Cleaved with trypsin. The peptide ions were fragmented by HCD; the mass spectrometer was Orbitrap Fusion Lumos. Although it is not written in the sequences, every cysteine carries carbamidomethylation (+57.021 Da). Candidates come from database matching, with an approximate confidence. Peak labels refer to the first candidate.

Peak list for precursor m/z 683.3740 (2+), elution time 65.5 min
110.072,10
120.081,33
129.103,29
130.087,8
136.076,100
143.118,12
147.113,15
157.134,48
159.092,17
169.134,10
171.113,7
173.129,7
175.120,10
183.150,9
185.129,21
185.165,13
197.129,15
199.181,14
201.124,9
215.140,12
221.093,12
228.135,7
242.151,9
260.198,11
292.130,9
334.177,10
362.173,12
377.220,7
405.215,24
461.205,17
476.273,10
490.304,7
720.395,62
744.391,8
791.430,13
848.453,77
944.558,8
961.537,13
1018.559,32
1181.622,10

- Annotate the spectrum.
  y1 +K 147.113 | y2 +L 260.198 | y4 +TD 476.273 | y6 +PF 720.395 | y7 +A 791.430 | y8 +G 848.453 | y9 +I 961.537 | y10 +G 1018.559 | y11 +Y 1181.622 | b2 +AL 185.129 | b4 +YG 405.215 | y1-H2O 129.103 | y1-NH3 130.087 | a2 157.134 | a4 377.220 | int. GI-CO 143.118 | int. GI 171.113 | int. YG 221.093 | int. GIG 228.135 | int. IGA 242.151 | int. LYG 334.177 | int. PFTD 461.205 | immonium F 120.081 | immonium Y 136.076

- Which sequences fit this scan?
  - ALYGIGAPFTDLK 0.99

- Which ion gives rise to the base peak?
  Peak m/z 136.076 -> immonium Y: the immonium ion of tyrosine.

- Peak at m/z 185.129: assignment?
  m/z 185.129 represents b2, namely the first 2 residues (AL), charge 1+.

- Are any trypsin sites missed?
  No, none.

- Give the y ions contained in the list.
  y1, y2, y4, y6, y7, y8, y9, y10 and y11.